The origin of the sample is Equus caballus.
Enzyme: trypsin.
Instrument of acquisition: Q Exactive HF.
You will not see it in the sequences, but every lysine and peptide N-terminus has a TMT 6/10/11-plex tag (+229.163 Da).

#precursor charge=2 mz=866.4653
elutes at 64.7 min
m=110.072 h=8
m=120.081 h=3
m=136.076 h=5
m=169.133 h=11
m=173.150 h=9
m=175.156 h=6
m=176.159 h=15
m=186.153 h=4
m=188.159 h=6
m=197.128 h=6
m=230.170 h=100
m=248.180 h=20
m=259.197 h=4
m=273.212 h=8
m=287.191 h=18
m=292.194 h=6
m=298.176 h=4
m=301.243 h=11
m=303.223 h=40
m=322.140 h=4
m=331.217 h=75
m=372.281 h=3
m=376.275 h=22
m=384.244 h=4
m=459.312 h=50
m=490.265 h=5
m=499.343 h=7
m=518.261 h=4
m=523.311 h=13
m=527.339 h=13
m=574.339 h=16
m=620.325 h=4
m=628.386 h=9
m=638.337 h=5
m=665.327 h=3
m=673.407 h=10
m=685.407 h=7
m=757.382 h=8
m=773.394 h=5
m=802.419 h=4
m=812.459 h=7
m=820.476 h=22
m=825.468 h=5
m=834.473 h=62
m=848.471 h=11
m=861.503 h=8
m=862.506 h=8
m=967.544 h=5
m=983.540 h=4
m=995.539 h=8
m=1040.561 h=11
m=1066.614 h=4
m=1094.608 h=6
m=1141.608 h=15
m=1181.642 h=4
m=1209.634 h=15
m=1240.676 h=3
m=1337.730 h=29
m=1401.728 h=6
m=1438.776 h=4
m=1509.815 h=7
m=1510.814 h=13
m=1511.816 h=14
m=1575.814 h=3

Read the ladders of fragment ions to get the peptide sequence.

At charge 2+, a precursor m/z of 866.4653 gives a neutral mass of 1730.916 Da.

y ladder as read from the C-terminus, with water plus a proton (19.018) as the base:
y1 376.275: +357.257 = K(+229.16)
y2 523.311: +147.036 = M(+15.99)
y3 638.337: +115.026 = D
y? 1401.728: +763.391 = residues left unassigned
MH+ - last y ion: 330.20 = T with the terminal +229.16

b series, reading in from the N-terminus, initial value a proton (1.007):
b1 331.217: +330.210 = T with the terminal +229.16
b3 527.339: +196.122 = perhaps P + V (order unknown)
b4 628.386: +101.047 = T
b5 685.407: +57.021 = G
b6 848.471: +163.064 = Y
b7 995.539: +147.068 = F
b8 1094.608: +99.069 = V
b9 1209.634: +115.026 = D
MH+ minus water minus the last b ion: 504.28 = perhaps K(+229.16) + M(+15.99) (order unknown)

That gives T(196.122 Da)TGYFVDM[Oxidation]K; these steps do not settle the rest.

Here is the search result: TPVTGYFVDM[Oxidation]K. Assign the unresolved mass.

- PV: calculated 196.121, observed 196.122
Peptide mass: 1730.932 Da (calculated).

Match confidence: very high
What each peak is:
F immonium: 120.081
Y immonium: 136.076
intact tag: 230.170
int PVT: 298.176
a1: 303.223
int TGY: 322.140
b1: 331.217
y1: 376.275
y2-CH4SO: 459.312
a3: 499.343
int PVTGY: 518.261
y2: 523.311
b3: 527.339
y3-CH4SO: 574.339
y3-H2O: 620.325
b4: 628.386
y3: 638.337
int PVTGYF: 665.327
y4-CH4SO: 673.407
b5: 685.407
a6: 820.476
precursor-CH4SO^2: 834.473
b6: 848.471
a7: 967.544
y6-CH4SO: 983.540
b7: 995.539
y7-CH4SO: 1040.561
a8: 1066.614
b8: 1094.608
y8-CH4SO: 1141.608
a9: 1181.642
b9: 1209.634
y9-CH4SO: 1240.676
y10-CH4SO: 1337.730
y10: 1401.728